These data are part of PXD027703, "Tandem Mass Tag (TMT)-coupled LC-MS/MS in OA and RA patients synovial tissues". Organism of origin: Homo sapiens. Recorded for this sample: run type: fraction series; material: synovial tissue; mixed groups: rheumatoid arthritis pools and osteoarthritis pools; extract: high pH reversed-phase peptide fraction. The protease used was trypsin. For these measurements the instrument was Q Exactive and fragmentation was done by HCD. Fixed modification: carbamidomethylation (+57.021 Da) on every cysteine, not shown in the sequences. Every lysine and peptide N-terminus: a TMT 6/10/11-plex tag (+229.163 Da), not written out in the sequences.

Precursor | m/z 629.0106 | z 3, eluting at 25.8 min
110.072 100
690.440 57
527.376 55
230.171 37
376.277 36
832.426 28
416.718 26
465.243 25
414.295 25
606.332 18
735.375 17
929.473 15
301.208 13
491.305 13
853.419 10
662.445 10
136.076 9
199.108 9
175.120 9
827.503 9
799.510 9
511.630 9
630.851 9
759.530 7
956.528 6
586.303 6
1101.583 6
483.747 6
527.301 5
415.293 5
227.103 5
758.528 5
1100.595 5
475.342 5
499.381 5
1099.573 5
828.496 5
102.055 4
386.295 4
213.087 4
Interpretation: ALLYHEPPEDDK
Match probability: 99%
PTMs: only the fixed ones; Chemical formula: C80[13C]8H135N17[15N]2O26; Calculated monoisotopic mass: 1884.0035 Da; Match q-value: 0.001; From protein: Calsequestrin-1 (CASQ1, P31415); Taxon: Homo sapiens; Observed mass: 1884.010 Da; Peptide ends: one end was not made by the enzyme
Peak identities: 102.055 (imm E), 110.072 (imm H), 136.076 (imm Y), 199.108 (int. EP-CO), 227.103 (int. EP), 230.171 (tag ion), 301.208 (b1), 376.277 (y1), 386.295 (a2), 414.295 (b2), 416.718 (y5²⁺), 465.243 (y6²⁺), 491.305 (y2), 499.381 (a3), 527.301 (b7²⁺), 527.376 (b3), 606.332 (y3), 662.445 (a4), 690.440 (b4), 735.375 (y4), 799.510 (a5), 827.503 (b5), 832.426 (y5), 929.473 (y6)